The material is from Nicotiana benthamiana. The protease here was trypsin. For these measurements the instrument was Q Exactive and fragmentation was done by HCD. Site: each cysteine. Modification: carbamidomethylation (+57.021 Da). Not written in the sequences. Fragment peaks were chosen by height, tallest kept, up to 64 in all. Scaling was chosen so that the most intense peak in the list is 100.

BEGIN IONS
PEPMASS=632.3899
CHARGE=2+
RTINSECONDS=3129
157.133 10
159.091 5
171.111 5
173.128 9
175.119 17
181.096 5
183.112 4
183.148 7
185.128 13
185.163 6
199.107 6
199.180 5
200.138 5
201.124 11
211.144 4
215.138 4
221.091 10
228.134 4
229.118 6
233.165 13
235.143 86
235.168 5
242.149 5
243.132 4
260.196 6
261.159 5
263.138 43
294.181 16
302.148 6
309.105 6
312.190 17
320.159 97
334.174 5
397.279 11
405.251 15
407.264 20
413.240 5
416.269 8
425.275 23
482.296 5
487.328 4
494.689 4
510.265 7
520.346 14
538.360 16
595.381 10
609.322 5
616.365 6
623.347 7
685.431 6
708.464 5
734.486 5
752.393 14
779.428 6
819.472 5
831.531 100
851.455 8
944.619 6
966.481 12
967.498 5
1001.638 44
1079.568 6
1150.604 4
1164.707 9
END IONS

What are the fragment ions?
171.11: internal GL; 181.10: internal PT-H2O; 183.15: internal LP-CO; 199.11: internal PT; 211.14: internal LP; 215.14: internal TL; 221.09: internal YG; 233.17: internal LF-CO; 235.14: a2+; 261.16: internal LF; 263.14: b2+; 294.18: y2+; 302.15: b3-H2O+; 312.19: internal LPT; 320.16: b3+; 334.17: internal YGL; 407.26: y3+; 416.27: y7++; 425.28: internal LPTL; 487.33: internal LILF; 520.35: y4+; 538.36: internal PTLIL; 685.43: internal PTLILF; 734.49: y6+; 831.53: y7+; 944.62: y8+; 1001.64: y9+; 1164.71: y10+

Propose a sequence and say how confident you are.
  VYGLPTLILFK (confidence 0.99)